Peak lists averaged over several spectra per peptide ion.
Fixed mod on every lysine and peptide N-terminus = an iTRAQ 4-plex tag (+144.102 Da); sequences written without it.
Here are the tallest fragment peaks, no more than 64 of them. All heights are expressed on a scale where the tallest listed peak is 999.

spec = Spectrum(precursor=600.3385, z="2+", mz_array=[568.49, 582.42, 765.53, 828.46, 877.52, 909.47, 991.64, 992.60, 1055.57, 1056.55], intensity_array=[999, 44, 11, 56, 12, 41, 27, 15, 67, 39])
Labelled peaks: y6 at 828.46, b7 at 909.47
Possible identities: {"NIAM[Oxidation]GYVK": 0.90}
Mods: oxidation on M4
Elemental formula: C48[13C]6H90N12[15N]2O14S
Calculated mass: 1198.6624 Da
Intensity explained: 7%
Bond coverage: 2 of 7
Protein: Aminomethyltransferase, mitochondrial (GDCST, O65396)
Protein positions: 364-371
Taxon: Arabidopsis thaliana
Order not shown by the fragments: N1-I2, A3-V7

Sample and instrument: Organism(s): Arabidopsis thaliana. Fragmentation was carried out by CID. MS2 resolution: low (0.5 m/z tolerance).